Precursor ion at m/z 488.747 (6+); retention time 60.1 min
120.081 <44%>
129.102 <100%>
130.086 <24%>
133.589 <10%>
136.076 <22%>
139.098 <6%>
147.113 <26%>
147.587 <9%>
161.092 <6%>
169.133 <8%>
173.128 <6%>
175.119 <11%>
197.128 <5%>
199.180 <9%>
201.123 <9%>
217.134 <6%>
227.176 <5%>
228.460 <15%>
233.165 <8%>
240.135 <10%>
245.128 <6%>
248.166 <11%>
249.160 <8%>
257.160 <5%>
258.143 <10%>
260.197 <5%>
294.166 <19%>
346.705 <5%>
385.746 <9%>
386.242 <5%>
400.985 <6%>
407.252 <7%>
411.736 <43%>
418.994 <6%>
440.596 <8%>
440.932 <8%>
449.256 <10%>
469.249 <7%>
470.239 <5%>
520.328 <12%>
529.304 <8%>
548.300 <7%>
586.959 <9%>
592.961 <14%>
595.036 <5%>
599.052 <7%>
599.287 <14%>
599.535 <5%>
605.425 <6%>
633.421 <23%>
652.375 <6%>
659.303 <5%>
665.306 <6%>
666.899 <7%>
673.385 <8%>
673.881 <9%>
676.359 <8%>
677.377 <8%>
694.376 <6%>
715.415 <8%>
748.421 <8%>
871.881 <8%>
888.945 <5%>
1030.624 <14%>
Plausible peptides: {"RHILIHTGEKPFECDICD[-18.0106]M[+15.9949]RFIQK": "30%", "none of these": "70%"}
Precursor neutral mass: 2926.438 Da
Labelled peaks: {"120.08": "F immonium", "129.10": "y1-H2O", "130.09": "y1-NH3", "147.11": "y1", "147.59": "b2++", "257.16": "y2-H2O", "258.14": "y2-NH3", "294.17": "b2", "385.75": "b6++", "407.25": "b3", "520.33": "b4", "529.30": "b9++", "592.96": "b15+++", "605.43": "a5", "633.42": "b5", "715.42": "b12++", "871.88": "y14++", "888.95": "b15++"}

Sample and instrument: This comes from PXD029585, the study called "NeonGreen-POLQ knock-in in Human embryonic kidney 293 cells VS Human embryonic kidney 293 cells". The sample material stems from Homo sapiens. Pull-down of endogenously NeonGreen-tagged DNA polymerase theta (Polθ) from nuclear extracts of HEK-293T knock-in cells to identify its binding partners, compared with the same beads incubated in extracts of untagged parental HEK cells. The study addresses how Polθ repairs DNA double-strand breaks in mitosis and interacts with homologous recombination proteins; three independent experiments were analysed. The sample: strain: HEK-293T; material: nuclear extract; extract: mNeonGreen-Trap immunoprecipitation. The digest was prepared with trypsin. MS2 spectra: HCD, acquired on Orbitrap Exploris 480.